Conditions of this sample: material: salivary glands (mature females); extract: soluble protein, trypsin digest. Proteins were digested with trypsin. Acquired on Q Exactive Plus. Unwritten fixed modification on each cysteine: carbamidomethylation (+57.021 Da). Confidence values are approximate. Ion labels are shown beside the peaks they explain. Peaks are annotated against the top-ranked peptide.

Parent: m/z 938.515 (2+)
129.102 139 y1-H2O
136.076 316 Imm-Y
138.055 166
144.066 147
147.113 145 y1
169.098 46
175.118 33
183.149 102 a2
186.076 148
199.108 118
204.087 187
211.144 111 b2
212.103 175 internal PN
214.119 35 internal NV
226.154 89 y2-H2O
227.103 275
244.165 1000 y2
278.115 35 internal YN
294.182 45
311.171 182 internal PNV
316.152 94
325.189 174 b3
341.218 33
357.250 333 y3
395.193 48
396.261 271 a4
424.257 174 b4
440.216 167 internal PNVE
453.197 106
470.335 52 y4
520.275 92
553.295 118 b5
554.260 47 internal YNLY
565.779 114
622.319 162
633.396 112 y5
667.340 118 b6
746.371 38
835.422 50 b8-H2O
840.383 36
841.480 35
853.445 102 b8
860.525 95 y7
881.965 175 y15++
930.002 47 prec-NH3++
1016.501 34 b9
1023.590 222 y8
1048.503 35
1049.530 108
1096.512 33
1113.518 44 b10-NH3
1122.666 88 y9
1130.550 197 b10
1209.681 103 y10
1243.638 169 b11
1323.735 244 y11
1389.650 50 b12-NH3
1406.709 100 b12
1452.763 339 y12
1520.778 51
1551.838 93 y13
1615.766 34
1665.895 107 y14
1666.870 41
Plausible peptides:
* LPNVENSVYNLYILPK | 99%
Modified residues: none
Formula: C88H138N20O25
Monoisotopic mass: 1875.0142 Da
Share of listed intensity explained: 73%
Bond coverage: 15 of 15